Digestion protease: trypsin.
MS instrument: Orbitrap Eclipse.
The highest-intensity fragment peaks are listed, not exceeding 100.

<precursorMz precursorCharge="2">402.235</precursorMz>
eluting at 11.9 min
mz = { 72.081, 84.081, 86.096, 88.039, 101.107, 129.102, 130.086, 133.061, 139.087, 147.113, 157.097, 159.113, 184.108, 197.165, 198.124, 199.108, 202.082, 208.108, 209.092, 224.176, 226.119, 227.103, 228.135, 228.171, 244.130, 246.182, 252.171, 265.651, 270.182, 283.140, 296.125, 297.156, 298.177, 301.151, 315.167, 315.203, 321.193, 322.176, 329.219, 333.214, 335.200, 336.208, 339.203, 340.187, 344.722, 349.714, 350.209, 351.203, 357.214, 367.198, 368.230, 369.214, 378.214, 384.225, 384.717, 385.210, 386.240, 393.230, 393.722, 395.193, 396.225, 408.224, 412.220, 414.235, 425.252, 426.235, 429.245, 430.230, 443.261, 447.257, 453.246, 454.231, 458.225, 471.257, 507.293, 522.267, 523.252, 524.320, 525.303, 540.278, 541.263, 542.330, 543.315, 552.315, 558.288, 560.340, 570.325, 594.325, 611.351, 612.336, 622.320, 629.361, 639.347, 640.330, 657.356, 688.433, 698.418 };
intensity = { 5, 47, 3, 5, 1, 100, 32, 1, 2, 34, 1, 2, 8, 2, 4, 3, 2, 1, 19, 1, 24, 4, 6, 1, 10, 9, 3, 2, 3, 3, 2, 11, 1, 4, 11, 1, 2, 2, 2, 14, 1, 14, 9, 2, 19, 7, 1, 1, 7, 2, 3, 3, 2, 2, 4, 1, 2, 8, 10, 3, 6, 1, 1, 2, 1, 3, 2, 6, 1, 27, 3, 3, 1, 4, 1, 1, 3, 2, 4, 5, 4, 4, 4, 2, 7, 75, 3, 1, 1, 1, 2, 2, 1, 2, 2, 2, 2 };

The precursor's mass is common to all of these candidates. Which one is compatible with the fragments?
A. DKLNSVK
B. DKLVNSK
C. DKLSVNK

Candidate A: DKLNSVK.

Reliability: high, 99%
Explained peaks: imm(V) at 72.081 | imm(K-NH3) at 84.081 | imm(L/I) at 86.096 | a1+ at 88.039 | imm(K) at 101.107 | y1-H2O+ at 129.102 | y1-NH3+ at 130.086 | y1+ at 147.113 | internal NS at 202.082 | b2-H2O+ at 226.119 | b2-NH3+ at 227.103 | internal LN at 228.135 | y2-H2O+ at 228.171 | b2+ at 244.130 | y2+ at 246.182 | internal NSV-H2O at 283.140 | internal LNS-H2O at 297.156 | internal NSV at 301.151 | internal LNS at 315.167 | y3-H2O+ at 315.203 | a3+ at 329.219 | y3+ at 333.214 | y6-NH3++ at 336.208 | b3-H2O+ at 339.203 | b3-NH3+ at 340.187 | y6++ at 344.722 | b3+ at 357.214 | parent-H2O++ at 393.230 | parent-NH3++ at 393.722 | internal LNSV at 414.235 | y4-H2O+ at 429.245 | y4-NH3+ at 430.230 | a4+ at 443.261 | y4+ at 447.257 | b4-H2O+ at 453.246 | b4-NH3+ at 454.231 | b4+ at 471.257 | b5-H2O+ at 540.278 | b5-NH3+ at 541.263 | y5-H2O+ at 542.330 | y5-NH3+ at 543.315 | b5+ at 558.288 | y5+ at 560.340 | a6+ at 629.361 | b6-H2O+ at 639.347 | b6-NH3+ at 640.330 | b6+ at 657.356 | y6+ at 688.433